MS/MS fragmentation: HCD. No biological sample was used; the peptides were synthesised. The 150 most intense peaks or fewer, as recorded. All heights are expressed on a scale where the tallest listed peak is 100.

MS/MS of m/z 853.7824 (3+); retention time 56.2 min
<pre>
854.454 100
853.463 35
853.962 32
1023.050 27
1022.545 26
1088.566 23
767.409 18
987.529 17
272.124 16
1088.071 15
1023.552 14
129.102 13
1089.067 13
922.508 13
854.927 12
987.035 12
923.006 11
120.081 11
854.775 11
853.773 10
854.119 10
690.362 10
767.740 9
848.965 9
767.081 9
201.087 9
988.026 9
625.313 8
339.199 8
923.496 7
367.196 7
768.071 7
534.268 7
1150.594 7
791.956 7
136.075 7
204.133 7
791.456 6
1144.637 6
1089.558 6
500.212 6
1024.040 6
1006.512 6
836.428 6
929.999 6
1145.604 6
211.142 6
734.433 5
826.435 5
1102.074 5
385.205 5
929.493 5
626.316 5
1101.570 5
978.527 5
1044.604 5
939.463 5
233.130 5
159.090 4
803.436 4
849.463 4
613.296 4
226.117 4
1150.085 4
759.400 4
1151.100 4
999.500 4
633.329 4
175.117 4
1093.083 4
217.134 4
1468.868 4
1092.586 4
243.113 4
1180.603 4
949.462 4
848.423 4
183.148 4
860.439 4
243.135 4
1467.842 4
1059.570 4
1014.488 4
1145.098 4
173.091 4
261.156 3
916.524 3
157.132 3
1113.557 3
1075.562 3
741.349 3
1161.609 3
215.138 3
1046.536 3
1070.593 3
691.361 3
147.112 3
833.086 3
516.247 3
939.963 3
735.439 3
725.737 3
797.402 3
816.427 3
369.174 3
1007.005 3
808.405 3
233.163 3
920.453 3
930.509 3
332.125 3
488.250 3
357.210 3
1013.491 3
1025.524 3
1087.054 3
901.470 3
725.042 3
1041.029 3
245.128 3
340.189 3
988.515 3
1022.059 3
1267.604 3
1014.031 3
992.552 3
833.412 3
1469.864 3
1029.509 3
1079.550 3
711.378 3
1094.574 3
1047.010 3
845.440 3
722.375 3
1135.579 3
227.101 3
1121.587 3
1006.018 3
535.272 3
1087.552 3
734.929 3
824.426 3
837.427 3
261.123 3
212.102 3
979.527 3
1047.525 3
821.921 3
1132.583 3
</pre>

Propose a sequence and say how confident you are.
EAALMAEFDNPNIVKLLGVC(cam)AVGK
Est. probability: 0.99

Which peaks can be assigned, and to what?
Imm-F 120.081; y1-H2O+ 129.102; y1+ 147.112; a2+ 173.091; b2+ 201.087; y2+ 204.133; b3+ 272.124; int. MAE 332.125; y4-NH3+ 357.210; b4-H2O+ 367.196; b4+ 385.205; a5+ 488.250; b5+ 516.247; y5+ 534.268; y5+ isotope 535.272; y6+ 633.329; y7+ 690.362; y7+ isotope 691.361; y14++ 734.433; y14++ isotope 734.929; y15++ 791.456; y15++ isotope 791.956; y8+ 803.436; y16++ 848.965; y16++ isotope 849.463; parent+++ 853.773; y9+ 916.524; y17++ 922.508; y17++ isotope 923.006; y18-NH3++ 978.527; y18++ 987.035; y18++ isotope 987.529; y18++ 2nd isotope 988.026; y19-NH3++ 1014.031; y19++ 1022.545; y19++ isotope 1023.050; y19++ 2nd isotope 1023.552; y10+ 1044.604; y20-NH3++ 1079.550; y20++ 1088.071; y20++ isotope 1088.566; y20++ 2nd isotope 1089.067; y21-H2O++ 1135.579; y14+ 1467.842

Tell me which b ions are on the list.
b2, b3, b4 and b5.

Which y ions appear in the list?
y1, y2, y5, y6, y7, y8, y9, y10, y14, y15, y16, y17, y18, y19 and y20.